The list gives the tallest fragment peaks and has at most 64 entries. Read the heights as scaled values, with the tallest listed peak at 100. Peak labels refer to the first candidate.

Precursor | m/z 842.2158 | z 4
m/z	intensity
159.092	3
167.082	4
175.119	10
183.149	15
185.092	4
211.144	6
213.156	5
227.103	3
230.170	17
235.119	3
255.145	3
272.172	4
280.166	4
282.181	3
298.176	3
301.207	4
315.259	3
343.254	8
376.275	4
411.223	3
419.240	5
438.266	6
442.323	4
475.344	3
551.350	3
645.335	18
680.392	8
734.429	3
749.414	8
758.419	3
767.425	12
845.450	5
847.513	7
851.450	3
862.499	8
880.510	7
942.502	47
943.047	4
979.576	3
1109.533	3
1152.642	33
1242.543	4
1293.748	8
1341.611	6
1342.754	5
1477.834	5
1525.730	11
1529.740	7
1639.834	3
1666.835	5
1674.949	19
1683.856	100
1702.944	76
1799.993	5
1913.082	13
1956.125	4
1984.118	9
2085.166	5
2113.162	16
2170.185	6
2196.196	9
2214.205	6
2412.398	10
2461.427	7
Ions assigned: 167.082: internal PS-H2O | 175.119: y1+ | 183.149: internal PL-CO | 185.092: internal PS | 211.144: internal PL | 227.103: internal PE | 230.170: cleaved tag | 255.145: y2-NH3+ | 272.172: y2+ | 280.166: internal IPS-H2O | 282.181: internal PLA | 298.176: internal IPS | 301.207: b1+ | 411.223: internal PLAE | 419.240: y3+ | 438.266: b2+ | 551.350: b3+ | 645.335: y5+ | 680.392: b4+ | 749.414: b5-H2O+ | 758.419: y6+ | 767.425: b5+ | 845.450: y7+ | 862.499: b6-H2O+ | 880.510: b6+ | 942.502: y8+ | 979.576: b7+ | 1152.642: y10+ | 1293.748: b10+ | 1477.834: b12+ | 1674.949: a14+ | 1702.944: b14+ | 1799.993: b15+ | 1913.082: b16+ | 1956.125: a17+ | 1984.118: b17+ | 2085.166: a18+ | 2113.162: b18+ | 2196.196: b19-H2O+ | 2214.205: b19+
Top candidate: [+229.1629]-AHLESLVASRPSPQPLAETPIPSLPEFPR, 0.99
Modified residues: a TMT 6/10/11-plex tag on the N-terminus
Theoretical neutral mass: 3364.8346 Da
Matched intensity: 66%
Cleavages seen: 22 of 28
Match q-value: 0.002
From protein: Tensin-1 (TNS1, Q9HBL0)
Species: Homo sapiens
Observed mass: 3364.834 Da

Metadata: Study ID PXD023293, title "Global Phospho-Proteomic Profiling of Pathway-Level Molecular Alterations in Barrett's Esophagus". This one is from Homo sapiens. Conditions of this sample: material: esophageal biopsy; multiplexed: Barrett's esophagus, paired adjacent normal and non-Barrett's control biopsies. The digestion used trypsin. The mass spectrometer was Q Exactive HF-X. The peak lists were processed by MaxQuant, which moves fragments of known charge to their 1+ m/z.